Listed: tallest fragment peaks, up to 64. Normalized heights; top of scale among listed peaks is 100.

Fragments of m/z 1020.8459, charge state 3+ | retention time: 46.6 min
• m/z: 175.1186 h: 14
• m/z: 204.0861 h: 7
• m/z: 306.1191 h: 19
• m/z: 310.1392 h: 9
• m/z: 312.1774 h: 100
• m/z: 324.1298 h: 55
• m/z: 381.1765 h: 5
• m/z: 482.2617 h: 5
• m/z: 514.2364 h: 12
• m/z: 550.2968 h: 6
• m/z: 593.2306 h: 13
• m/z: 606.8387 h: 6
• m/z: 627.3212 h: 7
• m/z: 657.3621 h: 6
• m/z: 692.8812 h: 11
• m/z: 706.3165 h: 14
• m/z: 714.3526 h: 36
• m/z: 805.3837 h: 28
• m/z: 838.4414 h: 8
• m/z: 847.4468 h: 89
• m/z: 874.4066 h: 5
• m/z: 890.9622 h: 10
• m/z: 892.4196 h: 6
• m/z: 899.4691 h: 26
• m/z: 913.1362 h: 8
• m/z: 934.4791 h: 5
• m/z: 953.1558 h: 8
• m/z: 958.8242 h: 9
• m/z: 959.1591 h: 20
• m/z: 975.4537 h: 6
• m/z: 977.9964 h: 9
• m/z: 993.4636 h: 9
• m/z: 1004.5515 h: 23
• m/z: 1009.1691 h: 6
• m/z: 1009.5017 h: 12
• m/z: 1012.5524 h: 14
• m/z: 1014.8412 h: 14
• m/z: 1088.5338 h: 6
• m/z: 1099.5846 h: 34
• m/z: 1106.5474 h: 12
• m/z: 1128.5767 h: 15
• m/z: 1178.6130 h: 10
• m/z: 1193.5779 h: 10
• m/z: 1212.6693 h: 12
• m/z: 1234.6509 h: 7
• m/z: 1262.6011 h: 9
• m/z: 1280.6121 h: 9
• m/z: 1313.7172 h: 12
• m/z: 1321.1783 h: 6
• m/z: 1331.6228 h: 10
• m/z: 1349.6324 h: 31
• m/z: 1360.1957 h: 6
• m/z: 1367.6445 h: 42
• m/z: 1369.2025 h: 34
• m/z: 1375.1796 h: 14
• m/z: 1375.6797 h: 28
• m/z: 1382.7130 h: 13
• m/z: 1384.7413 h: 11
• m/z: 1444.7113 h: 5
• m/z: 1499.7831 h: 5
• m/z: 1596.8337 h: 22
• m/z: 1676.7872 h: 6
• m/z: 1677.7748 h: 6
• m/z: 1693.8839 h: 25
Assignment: GEHPGDLVSTLSSSPPDATLSLK[+57.0215]SISDHR, probability 90%
PTMs: carbamidomethylation on K23
Molecular formula: C129H210N38O48
Explained intensity: 89%
Bonds covered: 24 of 28
Neutral mass: 3059.516 Da
Identified fragments: 175.1186 [y1]; 306.1191 [b3-18]; 310.1392 [int(PPD)]; 312.1774 [y2]; 324.1298 [b3]; 381.1765 [int(PPDA)]; 482.2617 [int(PGDLV)]; 514.2364 [y4]; 550.2968 [y9^2]; 593.2306 [b6]; 606.8387 [y10^2]; 627.3212 [y5]; 657.3621 [y11^2]; 692.8812 [y12^2]; 706.3165 [b7]; 714.3526 [y6]; 805.3837 [b8]; 838.4414 [y15-18^2]; 847.4468 [y15^2]; 874.4066 [b18^2]; 890.9622 [y16^2]; 892.4196 [b9]; 899.4691 [y7]; 913.1362 [y26^3]; 934.4791 [y17^2]; 958.8242 [y27^3]; 959.1591 [y27^3 isotope]; 975.4537 [b10-18]; 977.9964 [y18^2]; 993.4636 [b10]; 1012.5524 [y8]; 1014.8412 [precursor-18^3]; 1088.5338 [b11-18]; 1099.5846 [y9]; 1106.5474 [b11]; 1128.5767 [y21^2]; 1193.5779 [b12]; 1212.6693 [y10]; 1234.6509 [y23^2]; 1262.6011 [b13-18]; 1280.6121 [b13]; 1313.7172 [y11]; 1349.6324 [b14-18]; 1360.1957 [y26-18^2]; 1367.6445 [b14]; 1369.2025 [y26^2]; 1375.1796 [b27^2]; 1375.6797 [b27^2 isotope]; 1499.7831 [y13]; 1596.8337 [y14]; 1676.7872 [b17]; 1693.8839 [y15]

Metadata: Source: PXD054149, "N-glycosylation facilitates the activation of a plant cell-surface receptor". The sample was prepared from Arabidopsis thaliana. Recorded for this sample: material: seedlings, MIK2-HA gel band; genotype: 35S::MIK2-HA overexpression; time: 2 weeks; medium: 1/2 MS plates; extract: anti-HA immunoprecipitation, in-gel trypsin digest. Proteolysis was carried out with trypsin. Fragmentation by HCD; spectra measured on Orbitrap Fusion Lumos.